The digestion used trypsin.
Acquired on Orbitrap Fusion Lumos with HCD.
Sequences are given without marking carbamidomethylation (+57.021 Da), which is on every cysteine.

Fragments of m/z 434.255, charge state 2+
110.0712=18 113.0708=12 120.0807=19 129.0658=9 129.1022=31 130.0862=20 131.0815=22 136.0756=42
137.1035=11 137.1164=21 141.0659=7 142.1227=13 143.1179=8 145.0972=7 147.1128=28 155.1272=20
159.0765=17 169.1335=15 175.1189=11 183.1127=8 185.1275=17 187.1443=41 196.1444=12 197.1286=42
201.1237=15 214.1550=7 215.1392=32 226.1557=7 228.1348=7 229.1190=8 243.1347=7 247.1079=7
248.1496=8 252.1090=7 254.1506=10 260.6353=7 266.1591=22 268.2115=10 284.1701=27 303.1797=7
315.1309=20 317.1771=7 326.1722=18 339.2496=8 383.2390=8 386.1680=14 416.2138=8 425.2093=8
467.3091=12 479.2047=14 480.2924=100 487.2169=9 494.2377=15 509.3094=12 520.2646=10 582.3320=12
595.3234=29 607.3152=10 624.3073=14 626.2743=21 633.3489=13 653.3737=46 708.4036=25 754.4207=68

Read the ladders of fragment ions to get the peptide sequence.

Since the precursor at m/z 434.255 has charge 2+, its neutral mass is 866.495 Da.

The y series is read from the C-terminus and starts from water plus a proton (19.018):
y1 155.1272: +136.1094 = K(+8.01)
y2 268.2115: +113.0843 = L/I
y3 339.2496: +71.0381 = A
y4 467.3091: +128.0595 = Q
y5 582.3320: +115.0229 = D
y6 653.3737: +71.0417 = A
y7 754.4207: +101.0470 = T
From the last y ion up to MH+: 113.08 = L/I

It matches ITADQALK[Label:13C(6)15N(2)], which is 866.495 Da by calculation. Note that the steps do not separate L from I.

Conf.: very high
Ion assignments: 137.1164: y1-H2O | 155.1272: y1 | 187.1443: a2 | 197.1286: b2-H2O | 215.1392: b2 | 268.2115: y2 | 315.1309: ADQ internal | 339.2496: y3 | 386.1680: ADQA internal | 467.3091: y4 | 582.3320: y5 | 653.3737: y6 | 754.4207: y7